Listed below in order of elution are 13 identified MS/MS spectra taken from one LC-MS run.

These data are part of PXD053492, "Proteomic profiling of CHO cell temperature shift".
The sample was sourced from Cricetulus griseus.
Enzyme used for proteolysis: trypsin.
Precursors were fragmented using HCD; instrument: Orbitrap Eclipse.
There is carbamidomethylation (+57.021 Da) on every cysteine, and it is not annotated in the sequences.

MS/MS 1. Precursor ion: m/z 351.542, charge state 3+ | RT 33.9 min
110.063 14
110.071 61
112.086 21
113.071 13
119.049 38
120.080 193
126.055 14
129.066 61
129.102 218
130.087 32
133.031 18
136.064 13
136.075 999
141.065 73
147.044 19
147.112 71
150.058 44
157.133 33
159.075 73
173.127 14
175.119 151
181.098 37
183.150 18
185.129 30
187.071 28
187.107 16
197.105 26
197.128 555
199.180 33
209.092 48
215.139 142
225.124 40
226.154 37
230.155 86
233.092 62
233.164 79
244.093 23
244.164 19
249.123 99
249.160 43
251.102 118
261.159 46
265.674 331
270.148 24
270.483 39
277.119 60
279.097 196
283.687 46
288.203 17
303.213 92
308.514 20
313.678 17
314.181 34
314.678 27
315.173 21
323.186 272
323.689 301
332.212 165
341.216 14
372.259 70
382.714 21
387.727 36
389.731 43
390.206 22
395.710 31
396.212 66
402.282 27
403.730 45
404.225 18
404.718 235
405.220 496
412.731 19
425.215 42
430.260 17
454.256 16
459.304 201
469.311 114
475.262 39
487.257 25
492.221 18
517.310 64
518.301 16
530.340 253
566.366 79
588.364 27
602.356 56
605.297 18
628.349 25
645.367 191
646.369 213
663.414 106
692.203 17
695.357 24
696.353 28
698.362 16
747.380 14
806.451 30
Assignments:
y1+: 147.11
y3+: 372.26
y4+: 469.31
y5+: 566.37
y5++: 283.69
y6+: 663.41
y6++: 332.21
b2+: 261.16
b3+: 390.21
b4+: 487.26
y1-H2O+: 129.10
y1-NH3+: 130.09
y7-H2O++: 387.73
a2+: 233.16
imm. F: 120.08
Candidate: IFEPPPPKK
Chance of being right: 0.90
Monoisotopic mass: 1051.6066 Da
Backbone bonds with an ion: 6 of 8
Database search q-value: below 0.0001
Looks chimeric with: ELYDAGVKR (3+, m/z 350.86): y1+ 175.12, y2+ 303.21, y3+ 402.28, y4+ 459.30, y5+ 530.34, y6+ 645.37

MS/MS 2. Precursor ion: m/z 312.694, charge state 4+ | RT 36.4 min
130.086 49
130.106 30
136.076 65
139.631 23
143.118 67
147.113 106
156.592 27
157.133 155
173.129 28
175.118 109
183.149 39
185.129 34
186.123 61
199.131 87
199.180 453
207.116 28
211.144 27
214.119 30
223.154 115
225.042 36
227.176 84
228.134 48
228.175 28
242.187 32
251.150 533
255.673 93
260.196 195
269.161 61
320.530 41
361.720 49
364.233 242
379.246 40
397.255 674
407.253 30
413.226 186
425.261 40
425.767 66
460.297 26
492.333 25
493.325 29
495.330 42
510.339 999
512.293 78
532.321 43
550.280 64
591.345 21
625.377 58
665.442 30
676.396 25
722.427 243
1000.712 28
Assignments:
y1+: 175.12
y2++: 156.59
y3+: 413.23
y3++: 207.12
y4+: 512.29
y5+: 625.38
y6+: 722.43
y6++: 361.72
y7++: 425.77
y9++: 532.32
b2+: 185.13
a2+: 157.13
Candidate: ALNVKPLVTHR
Chance of being right: 0.99
Monoisotopic mass: 1246.7510 Da
Backbone bonds with an ion: 8 of 10
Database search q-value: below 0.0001

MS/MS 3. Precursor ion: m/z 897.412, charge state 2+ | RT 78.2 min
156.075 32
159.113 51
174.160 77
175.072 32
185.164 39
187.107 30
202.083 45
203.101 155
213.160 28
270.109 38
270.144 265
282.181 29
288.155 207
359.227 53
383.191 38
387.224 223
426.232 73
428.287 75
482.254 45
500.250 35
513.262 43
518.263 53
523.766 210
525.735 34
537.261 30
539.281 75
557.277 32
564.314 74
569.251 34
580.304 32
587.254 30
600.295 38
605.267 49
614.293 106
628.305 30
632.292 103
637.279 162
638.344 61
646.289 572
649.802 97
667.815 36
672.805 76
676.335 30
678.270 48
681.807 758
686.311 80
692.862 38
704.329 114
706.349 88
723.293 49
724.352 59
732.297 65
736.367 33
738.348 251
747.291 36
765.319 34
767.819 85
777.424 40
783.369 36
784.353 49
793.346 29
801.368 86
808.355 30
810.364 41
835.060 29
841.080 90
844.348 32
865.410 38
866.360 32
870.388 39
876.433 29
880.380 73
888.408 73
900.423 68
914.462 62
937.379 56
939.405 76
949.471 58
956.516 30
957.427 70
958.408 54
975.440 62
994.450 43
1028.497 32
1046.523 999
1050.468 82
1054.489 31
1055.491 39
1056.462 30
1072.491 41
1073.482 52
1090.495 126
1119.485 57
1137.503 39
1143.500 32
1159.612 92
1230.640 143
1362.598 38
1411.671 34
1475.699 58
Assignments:
y2+: 203.10
y8+: 793.35
y9+: 880.38
y11+: 1090.50
b2+: 175.07
b3+: 288.16
b4+: 387.22
b5+: 518.26
b7+: 704.33
b8+: 801.37
b9+: 914.46
y10-H2O+: 975.44
y11-H2O+: 1072.49
y11-NH3+: 1073.48
b3-H2O+: 270.14
b5-H2O+: 500.25
b6-H2O+: 557.28
b7-H2O+: 686.31
b8-H2O+: 783.37
a4+: 359.23
a7+: 676.34
p-H2O++: 888.41
int(PISQ): 426.23
int(PISQSS): 600.30
Candidate: SSIVMGEPISQSSSNSSP
Chance of being right: 0.99
Monoisotopic mass: 1792.8149 Da
Backbone bonds with an ion: 9 of 17
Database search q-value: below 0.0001

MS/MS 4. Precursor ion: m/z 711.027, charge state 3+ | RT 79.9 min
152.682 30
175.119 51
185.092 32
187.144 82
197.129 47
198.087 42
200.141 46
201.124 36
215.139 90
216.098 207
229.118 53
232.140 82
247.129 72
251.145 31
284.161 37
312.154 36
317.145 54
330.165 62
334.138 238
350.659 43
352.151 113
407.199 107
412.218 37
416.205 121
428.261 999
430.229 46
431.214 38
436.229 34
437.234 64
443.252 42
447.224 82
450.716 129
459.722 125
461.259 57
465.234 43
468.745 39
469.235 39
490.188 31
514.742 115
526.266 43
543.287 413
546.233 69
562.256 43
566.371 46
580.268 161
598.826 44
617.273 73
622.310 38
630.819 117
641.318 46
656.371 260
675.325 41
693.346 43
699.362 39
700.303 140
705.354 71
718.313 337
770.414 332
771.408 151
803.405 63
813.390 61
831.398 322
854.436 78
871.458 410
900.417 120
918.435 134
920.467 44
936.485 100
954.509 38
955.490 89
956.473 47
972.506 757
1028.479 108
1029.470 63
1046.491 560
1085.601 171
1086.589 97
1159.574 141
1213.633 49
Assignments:
y1+: 175.12
y2+: 232.14
y4+: 428.26
y5+: 543.29
y6+: 656.37
y7+: 770.41
y8+: 871.46
y8++: 436.23
y9+: 972.51
y10+: 1085.60
y11+: 1213.63
b2+: 200.14
b4+: 431.21
b5+: 546.23
b6+: 617.27
b7+: 718.31
b8+: 831.40
b8++: 416.21
b9+: 918.44
b9++: 459.72
b10+: 1046.49
b11+: 1159.57
b12++: 630.82
y5-NH3+: 526.27
y8-NH3+: 854.44
y9-H2O+: 954.51
y9-NH3+: 955.49
y11-NH3++: 598.83
b7-H2O+: 700.30
b7-H2O++: 350.66
b8-H2O+: 813.39
b8-H2O++: 407.20
b9-H2O+: 900.42
b9-H2O++: 450.72
b10-H2O+: 1028.48
b10-NH3+: 1029.47
b10-H2O++: 514.74
b12-NH3++: 622.31
a8+: 803.41
p-NH3+++: 705.35
int(TL-CO): 187.14
int(PV): 197.13
int(SQ-H2O): 198.09
int(LS): 201.12
int(TL): 215.14
int(SQ): 216.10
int(ID): 229.12
int(DPV): 312.15
int(TTN): 317.15
int(TLSQ): 430.23
Candidate: KACADATLSQITTNIDPVGR
Chance of being right: 0.99
Monoisotopic mass: 2130.0739 Da
Backbone bonds with an ion: 16 of 19
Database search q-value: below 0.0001

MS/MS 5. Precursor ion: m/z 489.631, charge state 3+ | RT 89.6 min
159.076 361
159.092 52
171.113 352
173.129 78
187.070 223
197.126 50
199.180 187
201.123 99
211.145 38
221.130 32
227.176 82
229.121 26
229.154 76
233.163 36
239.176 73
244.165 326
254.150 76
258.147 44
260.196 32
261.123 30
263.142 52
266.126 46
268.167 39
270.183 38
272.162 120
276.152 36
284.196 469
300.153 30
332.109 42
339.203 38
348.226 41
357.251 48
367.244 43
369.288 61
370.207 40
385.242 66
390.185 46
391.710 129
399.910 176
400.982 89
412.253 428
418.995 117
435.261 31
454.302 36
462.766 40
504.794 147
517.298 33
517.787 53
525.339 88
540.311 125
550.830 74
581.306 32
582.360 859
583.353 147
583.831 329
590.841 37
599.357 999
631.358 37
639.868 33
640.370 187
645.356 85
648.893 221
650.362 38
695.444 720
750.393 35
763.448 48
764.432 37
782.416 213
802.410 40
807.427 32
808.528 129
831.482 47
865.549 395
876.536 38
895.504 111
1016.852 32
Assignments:
y5++: 339.20
y7+: 831.48
y9++: 550.83
y10++: 599.36
y10+++: 399.91
y11++: 648.89
b2+: 171.11
b3+: 270.18
b7++: 367.24
y10-NH3++: 590.84
y11-NH3++: 640.37
int(PLRPGE): 650.36
Candidate: AVVPLRPGELLFR
Chance of being right: 0.95
Monoisotopic mass: 1465.8769 Da
Backbone bonds with an ion: 6 of 12
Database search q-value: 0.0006
Looks chimeric with: LGLLGLPAPK (2+, m/z 489.82): y2+ 244.17, b3+ 284.20, y4+ 412.25, b5+ 454.30, y5+ 525.34, y6+ 582.36, y7+ 695.44, y8+ 808.53, y9+ 865.55

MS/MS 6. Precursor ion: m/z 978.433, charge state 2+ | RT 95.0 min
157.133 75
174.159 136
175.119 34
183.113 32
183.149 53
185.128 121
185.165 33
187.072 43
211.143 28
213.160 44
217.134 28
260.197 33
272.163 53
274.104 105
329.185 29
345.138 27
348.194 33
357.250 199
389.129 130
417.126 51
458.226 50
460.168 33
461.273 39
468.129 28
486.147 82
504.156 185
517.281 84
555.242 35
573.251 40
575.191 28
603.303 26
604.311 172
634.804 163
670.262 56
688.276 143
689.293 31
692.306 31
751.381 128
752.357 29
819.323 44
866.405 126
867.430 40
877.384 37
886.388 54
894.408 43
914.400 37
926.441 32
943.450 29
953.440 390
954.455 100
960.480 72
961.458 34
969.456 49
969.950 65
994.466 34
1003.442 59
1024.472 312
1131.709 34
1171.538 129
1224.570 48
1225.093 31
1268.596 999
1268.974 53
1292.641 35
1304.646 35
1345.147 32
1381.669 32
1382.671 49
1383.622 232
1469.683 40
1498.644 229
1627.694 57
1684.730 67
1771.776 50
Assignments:
y2+: 260.20
y3+: 357.25
y4+: 517.28
y5+: 604.31
y6+: 751.38
y7+: 866.41
y8+: 953.44
y9+: 1024.47
y10+: 1171.54
y11+: 1268.60
y11++: 634.80
y12+: 1383.62
y12++: 692.31
y13+: 1498.64
y14+: 1627.69
y15+: 1684.73
y16+: 1771.78
y16++: 886.39
b2+: 185.13
b3+: 272.16
b4+: 329.19
b5+: 458.23
b6+: 573.25
b7+: 688.28
b10+: 1003.44
y16-H2O++: 877.38
b6-H2O+: 555.24
b7-H2O+: 670.26
b9-H2O+: 914.40
a2+: 157.13
int(PI-CO): 183.15
int(GE): 187.07
int(PI): 211.14
int(SGE): 274.10
int(ASGE): 345.14
int(SGED): 389.13
int(GEDD): 417.13
Candidate: LASGEDDPFASDFSCPIK
Chance of being right: 0.99
Monoisotopic mass: 1954.8619 Da
Backbone bonds with an ion: 15 of 17
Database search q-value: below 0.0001

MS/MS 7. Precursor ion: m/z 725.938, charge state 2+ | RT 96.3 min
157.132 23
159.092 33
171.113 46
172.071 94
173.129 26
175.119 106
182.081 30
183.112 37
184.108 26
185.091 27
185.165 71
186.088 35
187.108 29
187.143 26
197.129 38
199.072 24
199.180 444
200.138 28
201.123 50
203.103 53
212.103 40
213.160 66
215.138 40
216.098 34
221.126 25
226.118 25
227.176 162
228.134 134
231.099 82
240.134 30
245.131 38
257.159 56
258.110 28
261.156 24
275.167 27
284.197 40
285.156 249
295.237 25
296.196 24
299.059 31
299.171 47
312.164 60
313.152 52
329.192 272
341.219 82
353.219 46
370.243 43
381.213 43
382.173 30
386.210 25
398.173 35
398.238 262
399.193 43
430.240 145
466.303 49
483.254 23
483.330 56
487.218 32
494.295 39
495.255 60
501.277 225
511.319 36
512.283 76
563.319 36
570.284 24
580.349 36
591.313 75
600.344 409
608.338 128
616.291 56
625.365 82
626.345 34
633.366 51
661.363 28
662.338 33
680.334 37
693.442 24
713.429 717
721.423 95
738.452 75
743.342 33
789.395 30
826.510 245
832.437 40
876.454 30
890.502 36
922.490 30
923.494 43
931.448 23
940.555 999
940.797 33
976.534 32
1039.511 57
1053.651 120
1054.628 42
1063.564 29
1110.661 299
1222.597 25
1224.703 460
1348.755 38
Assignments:
y1+: 175.12
y3+: 329.19
y4+: 430.24
y5+: 501.28
y6+: 600.34
y7+: 713.43
y8+: 826.51
y9+: 940.56
y11+: 1110.66
y12+: 1224.70
b2+: 227.18
b3+: 341.22
b4+: 398.24
b5+: 511.32
b6+: 625.37
b7+: 738.45
y3-NH3+: 312.16
b4-NH3+: 381.21
b5-NH3+: 494.30
b6-NH3+: 608.34
b7-NH3+: 721.42
a2+: 199.18
a4+: 370.24
a5+: 483.33
int(GI): 171.11
int(NG): 172.07
int(IV-CO): 185.17
int(IN-CO): 200.14
int(IV): 213.16
int(IN): 228.13
int(IVA): 284.20
int(ING): 285.16
Candidate: LINGINIIVATPGR
Chance of being right: 0.99
Monoisotopic mass: 1449.8667 Da
Backbone bonds with an ion: 11 of 13
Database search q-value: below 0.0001

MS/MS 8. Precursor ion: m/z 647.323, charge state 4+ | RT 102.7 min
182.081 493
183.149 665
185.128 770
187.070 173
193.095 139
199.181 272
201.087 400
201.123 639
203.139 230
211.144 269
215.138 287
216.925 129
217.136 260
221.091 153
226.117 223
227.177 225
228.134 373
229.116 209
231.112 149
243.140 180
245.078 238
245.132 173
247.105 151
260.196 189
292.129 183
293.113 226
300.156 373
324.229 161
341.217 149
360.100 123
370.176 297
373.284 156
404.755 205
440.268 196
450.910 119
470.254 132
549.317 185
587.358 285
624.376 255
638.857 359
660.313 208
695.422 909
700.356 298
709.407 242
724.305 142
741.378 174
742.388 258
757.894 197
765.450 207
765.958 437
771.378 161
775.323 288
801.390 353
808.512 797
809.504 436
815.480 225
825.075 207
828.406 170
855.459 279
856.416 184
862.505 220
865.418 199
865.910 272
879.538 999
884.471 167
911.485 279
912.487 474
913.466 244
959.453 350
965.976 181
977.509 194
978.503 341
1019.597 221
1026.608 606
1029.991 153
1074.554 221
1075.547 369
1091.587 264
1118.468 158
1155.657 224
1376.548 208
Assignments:
y2+: 260.20
y3+: 373.28
y5+: 624.38
y6+: 695.42
y7+: 808.51
y7++: 404.76
y8+: 879.54
y8++: 440.27
y9+: 1026.61
y10+: 1155.66
y12++: 700.36
y17++: 965.98
y21+++: 801.39
y22+++: 825.08
b2+: 185.13
b3+: 300.16
b7+: 771.38
b8+: 828.41
b9+: 959.45
y8-NH3+: 862.51
Candidate: LADIDKDGMLDDEEFALANHLIK
Chance of being right: 0.99
Monoisotopic mass: 2585.2683 Da
Backbone bonds with an ion: 16 of 22
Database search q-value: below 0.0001

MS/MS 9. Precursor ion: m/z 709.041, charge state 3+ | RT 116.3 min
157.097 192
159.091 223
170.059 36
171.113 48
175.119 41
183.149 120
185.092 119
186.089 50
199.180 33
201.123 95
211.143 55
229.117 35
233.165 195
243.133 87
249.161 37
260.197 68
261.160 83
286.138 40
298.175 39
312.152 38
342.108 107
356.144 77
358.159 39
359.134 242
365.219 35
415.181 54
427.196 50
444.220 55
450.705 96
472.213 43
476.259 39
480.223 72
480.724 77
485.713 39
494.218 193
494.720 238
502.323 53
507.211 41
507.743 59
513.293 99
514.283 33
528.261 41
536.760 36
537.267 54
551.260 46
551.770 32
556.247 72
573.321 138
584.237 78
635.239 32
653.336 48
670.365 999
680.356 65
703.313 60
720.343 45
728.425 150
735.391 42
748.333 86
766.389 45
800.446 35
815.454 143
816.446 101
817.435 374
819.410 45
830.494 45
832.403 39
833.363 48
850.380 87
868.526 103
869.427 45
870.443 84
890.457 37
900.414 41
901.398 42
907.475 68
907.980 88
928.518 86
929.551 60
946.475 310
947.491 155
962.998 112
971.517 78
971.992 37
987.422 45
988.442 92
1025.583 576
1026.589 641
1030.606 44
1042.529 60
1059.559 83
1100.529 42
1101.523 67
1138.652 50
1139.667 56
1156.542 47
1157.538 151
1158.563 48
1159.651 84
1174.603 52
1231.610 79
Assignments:
y2+: 260.20
y4+: 502.32
y6+: 728.43
y7+: 815.45
y8+: 928.52
y9+: 1025.58
y9++: 513.29
y10+: 1138.65
b2+: 185.09
b4+: 427.20
b6+: 703.31
b7+: 850.38
b8+: 987.42
b8++: 494.22
b9+: 1100.53
b5-H2O+: 556.25
b7-NH3+: 833.36
b8-NH3++: 485.71
a2+: 157.10
int(PLS): 298.18
int(PEE): 356.14
b8++ M+1: 494.72
y9+ M+1: 1026.59
Candidate: SPQNFEFHLPLSPEELLK
Chance of being right: 0.90
Monoisotopic mass: 2124.0892 Da
Backbone bonds with an ion: 11 of 17
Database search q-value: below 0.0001
Looks chimeric with: WGDIEFPPPFGR (2+, m/z 709.35): y1+ 175.12, b3+ 359.13, y4+ 476.26, y6+ 670.37, b6+ 748.33, y7+ 817.44, y8+ 946.48, y9+ 1059.56, y11+ 1231.61

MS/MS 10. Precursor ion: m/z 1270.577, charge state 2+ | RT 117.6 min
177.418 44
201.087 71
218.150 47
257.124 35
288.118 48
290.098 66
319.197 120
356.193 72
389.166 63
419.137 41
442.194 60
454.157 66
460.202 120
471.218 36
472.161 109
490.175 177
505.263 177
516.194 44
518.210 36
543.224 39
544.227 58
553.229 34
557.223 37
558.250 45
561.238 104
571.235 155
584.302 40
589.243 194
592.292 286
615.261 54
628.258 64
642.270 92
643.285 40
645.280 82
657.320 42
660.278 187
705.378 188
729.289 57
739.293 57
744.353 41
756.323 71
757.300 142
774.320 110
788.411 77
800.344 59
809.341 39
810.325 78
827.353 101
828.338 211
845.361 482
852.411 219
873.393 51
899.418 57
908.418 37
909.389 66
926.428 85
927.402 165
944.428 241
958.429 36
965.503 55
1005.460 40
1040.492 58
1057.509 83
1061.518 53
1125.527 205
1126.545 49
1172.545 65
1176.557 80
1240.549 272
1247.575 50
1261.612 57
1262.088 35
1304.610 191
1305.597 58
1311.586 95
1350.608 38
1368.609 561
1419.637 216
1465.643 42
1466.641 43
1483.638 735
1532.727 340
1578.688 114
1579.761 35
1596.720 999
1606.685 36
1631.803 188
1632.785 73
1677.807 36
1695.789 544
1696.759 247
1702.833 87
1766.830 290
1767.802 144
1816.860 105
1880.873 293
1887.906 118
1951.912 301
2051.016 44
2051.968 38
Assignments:
y2+: 218.15
y3+: 319.20
y5+: 505.26
y6+: 592.29
y7+: 705.38
y8+: 852.41
y9+: 965.50
y10+: 1125.53
y11+: 1240.55
y12+: 1311.59
y13+: 1368.61
y14+: 1483.64
y15+: 1596.72
y16+: 1695.79
y17+: 1766.83
y18+: 1880.87
y19+: 1951.91
b2+: 201.09
b3+: 288.12
b5+: 490.18
b6+: 589.24
b7+: 660.28
b8+: 774.32
b9+: 845.36
b10+: 944.43
b11+: 1057.51
b12+: 1172.55
y8-CH4SO+: 788.41
y11-CH4SO+: 1176.56
y13-CH4SO+: 1304.61
y13-H2O+: 1350.61
y14-CH4SO+: 1419.64
y14-H2O+: 1465.64
y15-CH4SO+: 1532.73
y15-H2O+: 1578.69
y17-CH4SO+: 1702.83
y18-CH4SO+: 1816.86
y19-CH4SO+: 1887.91
b5-H2O+: 472.16
b6-H2O+: 571.24
b7-H2O+: 642.27
b8-H2O+: 756.32
b8-NH3+: 757.30
b9-H2O+: 827.35
b9-NH3+: 828.34
b10-H2O+: 926.43
b10-NH3+: 927.40
b11-NH3+: 1040.49
int(ANA): 257.12
int(SSD): 290.10
int(VANA): 356.19
int(SSDV): 389.17
int(ESSD): 419.14
y14-H2O+ M+1: 1466.64
Candidate: AESSDVANAVLDGADCIM[Oxidation]LSGETAK
Chance of being right: 0.99
Monoisotopic mass: 2539.1418 Da
Backbone bonds with an ion: 20 of 24
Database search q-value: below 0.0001

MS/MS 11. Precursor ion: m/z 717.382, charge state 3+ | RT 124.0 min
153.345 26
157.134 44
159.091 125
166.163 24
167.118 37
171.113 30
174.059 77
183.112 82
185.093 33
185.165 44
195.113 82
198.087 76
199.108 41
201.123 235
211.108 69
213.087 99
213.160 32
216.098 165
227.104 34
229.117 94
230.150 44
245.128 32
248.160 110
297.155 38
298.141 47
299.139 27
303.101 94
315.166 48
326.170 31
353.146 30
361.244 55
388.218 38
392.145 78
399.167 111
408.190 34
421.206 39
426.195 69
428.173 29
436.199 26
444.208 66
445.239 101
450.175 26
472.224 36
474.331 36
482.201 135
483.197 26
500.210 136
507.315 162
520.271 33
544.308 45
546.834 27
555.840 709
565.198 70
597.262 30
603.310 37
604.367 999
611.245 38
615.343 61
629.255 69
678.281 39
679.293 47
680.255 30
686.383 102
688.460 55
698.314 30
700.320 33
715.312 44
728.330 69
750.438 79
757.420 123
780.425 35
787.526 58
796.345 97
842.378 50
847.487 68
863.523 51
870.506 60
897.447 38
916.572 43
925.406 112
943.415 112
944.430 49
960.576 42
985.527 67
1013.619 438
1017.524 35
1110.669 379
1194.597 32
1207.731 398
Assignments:
y2+: 248.16
y3+: 361.24
y4+: 474.33
y6+: 688.46
y7+: 787.53
y8+: 916.57
y9+: 1013.62
y9++: 507.32
y10+: 1110.67
y10++: 555.84
y11+: 1207.73
y11++: 604.37
b2+: 229.12
b4+: 444.21
b8+: 943.42
y2-H2O+: 230.15
y10-H2O++: 546.83
b2-H2O+: 211.11
b3-H2O+: 298.14
b4-H2O+: 426.20
b8-H2O+: 925.41
a2+: 201.12
int(PP-CO): 167.12
int(TP-CO): 171.11
int(PD-CO): 185.09
int(PP): 195.11
int(SQ-H2O): 198.09
int(TP): 199.11
int(PD): 213.09
int(SQ): 216.10
int(PE): 227.10
int(VSQ-H2O): 297.16
int(VSQ): 315.17
int(PEV): 326.17
int(PDW): 399.17
int(PPPE): 421.21
int(PDWT): 500.21
int(PDWTP): 597.26
imm. W: 159.09
Candidate: EVSQPDWTPPPEVTLLLTK
Chance of being right: 0.99
Monoisotopic mass: 2149.1307 Da
Backbone bonds with an ion: 11 of 18
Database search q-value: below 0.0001

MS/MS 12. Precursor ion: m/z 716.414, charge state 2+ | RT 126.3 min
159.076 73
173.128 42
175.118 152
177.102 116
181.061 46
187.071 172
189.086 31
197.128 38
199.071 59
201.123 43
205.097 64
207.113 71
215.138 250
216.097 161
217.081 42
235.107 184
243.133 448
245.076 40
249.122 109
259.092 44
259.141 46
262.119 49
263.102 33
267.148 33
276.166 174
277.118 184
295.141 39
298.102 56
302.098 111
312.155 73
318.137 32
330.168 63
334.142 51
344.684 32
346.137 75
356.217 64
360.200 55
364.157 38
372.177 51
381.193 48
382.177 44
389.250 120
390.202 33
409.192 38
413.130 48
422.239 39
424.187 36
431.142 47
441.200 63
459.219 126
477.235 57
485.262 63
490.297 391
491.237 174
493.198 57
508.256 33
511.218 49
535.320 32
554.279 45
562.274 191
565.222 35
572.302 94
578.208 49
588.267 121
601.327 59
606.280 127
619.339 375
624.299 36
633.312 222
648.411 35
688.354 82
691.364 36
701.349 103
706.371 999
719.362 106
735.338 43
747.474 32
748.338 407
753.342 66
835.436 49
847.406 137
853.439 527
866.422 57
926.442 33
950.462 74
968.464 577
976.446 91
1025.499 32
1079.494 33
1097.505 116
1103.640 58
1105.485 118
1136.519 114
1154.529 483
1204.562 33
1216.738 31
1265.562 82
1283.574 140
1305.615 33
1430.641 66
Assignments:
y4+: 422.24
y5+: 535.32
y6+: 648.41
y7+: 747.47
y10+: 1103.64
y11+: 1216.74
b2+: 216.10
b2-NH3+: 199.07
b3-NH3+: 312.16
Candidate: SQIDQLVLIFAGK
Chance of being right: 0.90
Monoisotopic mass: 1430.8133 Da
Backbone bonds with an ion: 6 of 12
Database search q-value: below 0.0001
Looks chimeric with: IEIESFFEGEDFSETLTR (3+, m/z 717.00): y1+ 175.12, b2+ 243.13, y2+ 276.17, b3+ 356.22, y3+ 389.25, b4+ 485.26, y4+ 490.30, y5+ 619.34, y6+ 706.37, b6+ 719.36, y7+ 853.44, b7+ 866.42, y8+ 968.46, y9+ 1097.51, y10+ 1154.53, y11+ 1283.57, y12+ 1430.64

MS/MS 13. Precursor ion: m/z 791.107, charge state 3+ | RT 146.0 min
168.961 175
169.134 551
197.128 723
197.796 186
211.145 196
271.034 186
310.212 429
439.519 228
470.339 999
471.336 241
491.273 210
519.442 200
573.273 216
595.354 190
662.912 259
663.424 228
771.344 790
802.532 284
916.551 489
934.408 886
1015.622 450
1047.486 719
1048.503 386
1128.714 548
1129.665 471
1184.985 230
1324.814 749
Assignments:
y4+: 470.34
y8+: 916.55
y9+: 1015.62
y10+: 1128.71
y12+: 1324.81
y12++: 662.91
b7+: 771.34
b8+: 934.41
b9+: 1047.49
int(PV-CO): 169.13
int(PV): 197.13
int(IP): 211.15
int(IPV): 310.21
Candidate: NPCGLTQYIPVLVDAFLPLLK
Chance of being right: 0.90
Monoisotopic mass: 2370.3021 Da
Backbone bonds with an ion: 7 of 20
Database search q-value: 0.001